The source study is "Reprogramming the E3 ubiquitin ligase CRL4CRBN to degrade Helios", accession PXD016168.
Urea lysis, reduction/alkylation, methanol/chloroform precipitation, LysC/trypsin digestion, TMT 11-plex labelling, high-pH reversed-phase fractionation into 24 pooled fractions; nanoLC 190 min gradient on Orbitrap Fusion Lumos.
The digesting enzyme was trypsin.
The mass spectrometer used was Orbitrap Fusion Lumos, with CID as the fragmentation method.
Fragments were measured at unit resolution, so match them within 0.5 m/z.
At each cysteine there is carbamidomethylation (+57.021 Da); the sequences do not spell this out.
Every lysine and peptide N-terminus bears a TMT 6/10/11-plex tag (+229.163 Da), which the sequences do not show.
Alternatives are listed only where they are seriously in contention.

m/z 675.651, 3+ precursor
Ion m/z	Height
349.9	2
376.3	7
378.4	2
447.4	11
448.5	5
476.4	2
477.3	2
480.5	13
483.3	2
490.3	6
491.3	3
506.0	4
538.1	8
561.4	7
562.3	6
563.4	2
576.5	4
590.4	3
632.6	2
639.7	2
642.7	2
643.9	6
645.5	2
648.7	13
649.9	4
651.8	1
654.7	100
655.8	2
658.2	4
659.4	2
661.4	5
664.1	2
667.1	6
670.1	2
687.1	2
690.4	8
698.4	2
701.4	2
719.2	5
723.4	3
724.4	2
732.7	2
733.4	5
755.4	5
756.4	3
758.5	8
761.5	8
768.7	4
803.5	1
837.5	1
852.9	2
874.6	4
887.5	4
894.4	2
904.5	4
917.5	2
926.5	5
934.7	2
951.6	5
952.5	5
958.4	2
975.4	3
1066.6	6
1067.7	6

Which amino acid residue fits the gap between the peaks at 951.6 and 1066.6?
Difference 115.0, in line with aspartate (D) (residue mass 115.0).

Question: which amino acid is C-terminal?
Residue: arginine (R).

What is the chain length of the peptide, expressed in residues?
The peptide is 16 residues long.

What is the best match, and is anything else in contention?
VFSCLDDGM[Oxidation]GHASVER
Posterior probability: 99%
Alternatives: none found

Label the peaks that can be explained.
476.4 → b2+
480.5 → y9++
490.3 → y4+
538.1 → y10++
561.4 → y5+
698.4 → y6+
723.4 → b4+
724.4 → b4+ isotope
755.4 → y7+
756.4 → y7+ isotope
951.6 → b6+
1066.6 → b7+

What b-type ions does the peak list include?
b2, b4, b6 and b7.

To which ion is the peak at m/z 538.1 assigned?
Peak at m/z 538.1, assigned y10++: the last 10 residues (DGMGHASVER), charge 2+.

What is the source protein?
Ninein (NIN, Q8N4C6), residues 294 to 309.

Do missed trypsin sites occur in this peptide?
Zero missed sites.